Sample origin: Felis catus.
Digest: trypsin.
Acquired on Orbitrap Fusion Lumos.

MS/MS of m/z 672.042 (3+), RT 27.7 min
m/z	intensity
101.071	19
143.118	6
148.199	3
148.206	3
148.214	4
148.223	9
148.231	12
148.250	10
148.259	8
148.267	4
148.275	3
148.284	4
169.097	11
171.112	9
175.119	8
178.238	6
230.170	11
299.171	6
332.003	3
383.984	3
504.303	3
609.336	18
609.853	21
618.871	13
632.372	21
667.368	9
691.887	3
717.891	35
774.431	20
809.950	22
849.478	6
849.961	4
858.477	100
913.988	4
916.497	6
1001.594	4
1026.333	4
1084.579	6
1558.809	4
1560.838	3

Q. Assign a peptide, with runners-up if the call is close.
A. VAQPAITDNK[+229.1629]DGTVTVR, probability 99%

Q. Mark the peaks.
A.
m/z 101.071: immonium Q
m/z 143.118: a2
m/z 169.097: PA internal
m/z 171.112: b2
m/z 175.119: y1
m/z 230.170: tag ion
m/z 299.171: b3
m/z 609.853: y9++
m/z 632.372: y6
m/z 667.368: y10++
m/z 717.891: y11++
m/z 774.431: y12++
m/z 809.950: y13++
m/z 849.478: y14-H2O++
m/z 849.961: y14-NH3++
m/z 858.477: y14++
m/z 913.988: y15-NH3++

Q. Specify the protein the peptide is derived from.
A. Calponin-homology (CH) domain-containing protein (FLNA, A0ABI7VSR4), residues 1815 to 1831.